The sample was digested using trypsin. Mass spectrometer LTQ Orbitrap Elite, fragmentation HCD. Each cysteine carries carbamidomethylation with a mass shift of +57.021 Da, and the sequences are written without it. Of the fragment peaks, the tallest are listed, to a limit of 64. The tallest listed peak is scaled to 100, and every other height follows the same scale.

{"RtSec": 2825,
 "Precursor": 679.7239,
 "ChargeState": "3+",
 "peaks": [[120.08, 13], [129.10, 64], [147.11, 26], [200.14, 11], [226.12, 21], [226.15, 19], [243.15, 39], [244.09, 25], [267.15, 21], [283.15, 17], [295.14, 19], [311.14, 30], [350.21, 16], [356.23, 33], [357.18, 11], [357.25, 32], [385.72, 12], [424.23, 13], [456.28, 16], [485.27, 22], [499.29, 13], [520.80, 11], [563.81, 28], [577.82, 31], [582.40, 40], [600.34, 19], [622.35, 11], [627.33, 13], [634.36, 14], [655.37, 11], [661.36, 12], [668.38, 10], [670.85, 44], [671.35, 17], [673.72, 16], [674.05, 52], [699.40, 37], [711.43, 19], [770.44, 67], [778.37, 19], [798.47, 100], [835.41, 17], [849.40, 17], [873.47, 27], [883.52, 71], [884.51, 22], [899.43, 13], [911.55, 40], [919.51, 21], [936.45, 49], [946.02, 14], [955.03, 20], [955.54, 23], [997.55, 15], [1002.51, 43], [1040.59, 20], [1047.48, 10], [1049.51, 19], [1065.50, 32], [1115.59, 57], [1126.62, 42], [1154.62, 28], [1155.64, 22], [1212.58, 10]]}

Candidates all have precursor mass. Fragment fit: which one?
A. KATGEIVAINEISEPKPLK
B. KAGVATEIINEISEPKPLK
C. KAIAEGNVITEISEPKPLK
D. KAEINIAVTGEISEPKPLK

A, that is, KATGEIVAINEISEPKPLK.

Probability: 0.99
Annotation: [(129.10, "y1-H2O"), (147.11, "y1"), (200.14, "b2"), (226.15, "PK internal"), (244.09, "NE internal"), (350.21, "b7^2"), (356.23, "y6^2"), (357.18, "INE internal"), (357.25, "y3"), (385.72, "b8^2"), (456.28, "y8^2"), (499.29, "b10^2"), (520.80, "y9^2"), (563.81, "b11^2"), (577.82, "y10^2"), (582.40, "y5"), (600.34, "b6"), (634.36, "y11^2"), (673.72, "precursor-H2O^3"), (674.05, "precursor-NH3^3"), (699.40, "b7"), (711.43, "y6"), (770.44, "b8"), (798.47, "y7"), (883.52, "b9"), (911.55, "y8"), (919.51, "y17^2"), (946.02, "b18^2"), (955.03, "y18^2"), (997.55, "b10"), (1040.59, "y9"), (1126.62, "b11"), (1154.62, "y10")]
Probable co-eluting peptide: FYLSAGTDQTTR/2 at m/z 680.33, with b2 311.14, b3 424.23, y7 778.37, y8 849.40, y10 1049.51, y11 1212.58